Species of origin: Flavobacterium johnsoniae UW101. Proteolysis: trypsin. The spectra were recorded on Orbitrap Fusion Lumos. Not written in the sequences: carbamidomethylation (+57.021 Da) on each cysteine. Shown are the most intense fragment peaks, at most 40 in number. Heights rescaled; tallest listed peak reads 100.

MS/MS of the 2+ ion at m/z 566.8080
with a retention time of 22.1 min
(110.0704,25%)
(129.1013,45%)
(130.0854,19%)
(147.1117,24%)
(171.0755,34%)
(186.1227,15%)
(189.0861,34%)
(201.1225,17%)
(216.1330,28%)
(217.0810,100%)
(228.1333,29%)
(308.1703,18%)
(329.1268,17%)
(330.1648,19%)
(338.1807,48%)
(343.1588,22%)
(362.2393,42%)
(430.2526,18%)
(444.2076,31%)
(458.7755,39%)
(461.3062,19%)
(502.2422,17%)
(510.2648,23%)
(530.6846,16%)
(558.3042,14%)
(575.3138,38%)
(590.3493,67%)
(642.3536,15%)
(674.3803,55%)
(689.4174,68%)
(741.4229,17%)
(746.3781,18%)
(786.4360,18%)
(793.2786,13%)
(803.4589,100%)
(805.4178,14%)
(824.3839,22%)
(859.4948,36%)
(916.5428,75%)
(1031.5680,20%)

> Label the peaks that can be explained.
y1 147.1117
y3 362.2393
y4 461.3062
y5 590.3493
y6 689.4174
y7 803.4589
y8 916.5428
y8 2+ 458.7755
y9 1031.5680
b2 217.0810
b3 330.1648
b4 444.2076
y1-H2O 129.1013
y1-NH3 130.0854
y7-NH3 786.4360
a2 189.0861
precursor-NH3 2+ 558.3042
int. SK 216.1330
int. LN 228.1333
int. DLN 343.1588

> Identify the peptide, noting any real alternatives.
TDLNVEVSKK
P(correct): 0.99

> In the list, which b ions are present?
b2, b3 and b4.

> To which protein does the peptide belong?
Translocation and assembly module TamB C-terminal domain-containing protein (Fjoh_1899, A5FIP0), residues 1562 to 1571.